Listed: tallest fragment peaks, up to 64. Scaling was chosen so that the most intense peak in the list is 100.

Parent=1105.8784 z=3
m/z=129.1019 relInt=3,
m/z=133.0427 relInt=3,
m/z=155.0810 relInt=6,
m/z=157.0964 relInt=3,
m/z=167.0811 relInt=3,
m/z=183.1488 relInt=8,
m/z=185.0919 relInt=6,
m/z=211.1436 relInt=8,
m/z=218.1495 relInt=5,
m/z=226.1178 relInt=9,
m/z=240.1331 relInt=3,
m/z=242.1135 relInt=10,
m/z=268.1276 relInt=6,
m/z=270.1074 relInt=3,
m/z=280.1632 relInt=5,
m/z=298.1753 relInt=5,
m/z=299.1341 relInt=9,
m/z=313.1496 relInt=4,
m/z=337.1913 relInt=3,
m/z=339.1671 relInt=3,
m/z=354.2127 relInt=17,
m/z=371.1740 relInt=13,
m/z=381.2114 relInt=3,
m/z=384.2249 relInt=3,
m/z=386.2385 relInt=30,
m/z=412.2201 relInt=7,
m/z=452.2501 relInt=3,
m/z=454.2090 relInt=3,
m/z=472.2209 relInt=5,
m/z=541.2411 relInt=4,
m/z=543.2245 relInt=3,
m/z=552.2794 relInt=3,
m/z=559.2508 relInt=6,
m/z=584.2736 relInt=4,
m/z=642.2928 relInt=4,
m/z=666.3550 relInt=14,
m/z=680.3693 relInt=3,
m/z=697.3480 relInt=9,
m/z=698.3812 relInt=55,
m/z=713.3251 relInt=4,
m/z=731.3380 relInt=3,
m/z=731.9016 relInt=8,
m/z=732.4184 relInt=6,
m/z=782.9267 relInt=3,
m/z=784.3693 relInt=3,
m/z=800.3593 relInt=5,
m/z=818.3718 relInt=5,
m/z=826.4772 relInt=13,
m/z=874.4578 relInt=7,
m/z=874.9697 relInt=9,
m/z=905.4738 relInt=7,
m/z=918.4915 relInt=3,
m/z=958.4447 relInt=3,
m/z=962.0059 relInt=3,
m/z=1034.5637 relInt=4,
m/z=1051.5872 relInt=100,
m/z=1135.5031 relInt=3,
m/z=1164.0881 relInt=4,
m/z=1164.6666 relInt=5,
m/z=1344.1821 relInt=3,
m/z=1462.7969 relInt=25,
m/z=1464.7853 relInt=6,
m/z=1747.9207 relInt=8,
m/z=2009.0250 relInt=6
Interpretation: ATSPLC[+57.0215]TSTASMVSSSPSTPSNIPQKPSQPAAK
Confidence in the match: very likely, 90%
Modified residues: carbamidomethylation on C6 | Monoisotopic mass: 3314.6123 Da | Mass error: +0.3 ppm | Explained intensity: 81% | Backbone bonds with an ion: 11 of 32 | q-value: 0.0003 | Neutral mass: 3314.613 Da
Peaks accounted for:
m/z=129.1019 relInt=3 annotation=y1-H2O+,
m/z=133.0427 relInt=3 annotation=imm C(cam),
m/z=155.0810 relInt=6 annotation=b2-H2O+,
m/z=157.0964 relInt=3 annotation=int. SP-CO,
m/z=167.0811 relInt=3 annotation=int. SP-H2O,
m/z=183.1488 relInt=8 annotation=int. PL-CO,
m/z=185.0919 relInt=6 annotation=int. SP,
m/z=211.1436 relInt=8 annotation=int. PL,
m/z=218.1495 relInt=5 annotation=y2+,
m/z=226.1178 relInt=9 annotation=int. PQ,
m/z=240.1331 relInt=3 annotation=int. PAA,
m/z=242.1135 relInt=10 annotation=b3-H2O+,
m/z=268.1276 relInt=6 annotation=?,
m/z=270.1074 relInt=3 annotation=?,
m/z=280.1632 relInt=5 annotation=int. SPL-H2O,
m/z=298.1753 relInt=5 annotation=int. SPL,
m/z=299.1341 relInt=9 annotation=int. PSN,
m/z=313.1496 relInt=4 annotation=int. PSQ,
m/z=337.1913 relInt=3 annotation=?,
m/z=339.1671 relInt=3 annotation=b4-H2O+,
m/z=354.2127 relInt=17 annotation=int. PQK,
m/z=371.1740 relInt=13 annotation=int. PLC[+57.0215],
m/z=381.2114 relInt=3 annotation=?,
m/z=384.2249 relInt=3 annotation=?,
m/z=386.2385 relInt=30 annotation=y4+,
m/z=412.2201 relInt=7 annotation=int. PSNI,
m/z=452.2501 relInt=3 annotation=b5-H2O+,
m/z=454.2090 relInt=3 annotation=?,
m/z=472.2209 relInt=5 annotation=int. PLC[+57.0215]T,
m/z=541.2411 relInt=4 annotation=?,
m/z=543.2245 relInt=3 annotation=?,
m/z=552.2794 relInt=3 annotation=int. PSQPAA,
m/z=559.2508 relInt=6 annotation=int. PLC[+57.0215]TS,
m/z=584.2736 relInt=4 annotation=?,
m/z=642.2928 relInt=4 annotation=?,
m/z=666.3550 relInt=14 annotation=int. PQKPSQ,
m/z=680.3693 relInt=3 annotation=y7-H2O+,
m/z=697.3480 relInt=9 annotation=?,
m/z=698.3812 relInt=55 annotation=y7+,
m/z=713.3251 relInt=4 annotation=b7-H2O+,
m/z=731.3380 relInt=3 annotation=b7+,
m/z=731.9016 relInt=8 annotation=y14++,
m/z=732.4184 relInt=6 annotation=?,
m/z=782.9267 relInt=3 annotation=?,
m/z=784.3693 relInt=3 annotation=?,
m/z=800.3593 relInt=5 annotation=b8-H2O+,
m/z=818.3718 relInt=5 annotation=b8+,
m/z=826.4772 relInt=13 annotation=y8+,
m/z=874.4578 relInt=7 annotation=?,
m/z=874.9697 relInt=9 annotation=?,
m/z=905.4738 relInt=7 annotation=?,
m/z=918.4915 relInt=3 annotation=?,
m/z=958.4447 relInt=3 annotation=?,
m/z=962.0059 relInt=3 annotation=?,
m/z=1034.5637 relInt=4 annotation=y10-NH3+,
m/z=1051.5872 relInt=100 annotation=y10+,
m/z=1135.5031 relInt=3 annotation=?,
m/z=1164.0881 relInt=4 annotation=?,
m/z=1164.6666 relInt=5 annotation=y11+,
m/z=1344.1821 relInt=3 annotation=?,
m/z=1462.7969 relInt=25 annotation=y14+,
m/z=1464.7853 relInt=6 annotation=?,
m/z=1747.9207 relInt=8 annotation=y17+,
m/z=2009.0250 relInt=6 annotation=y20+

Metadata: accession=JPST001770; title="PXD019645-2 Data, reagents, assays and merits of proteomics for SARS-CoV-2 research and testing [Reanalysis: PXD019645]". Enzymatic digestion was performed using trypsin. Recorded on Orbitrap Fusion Lumos.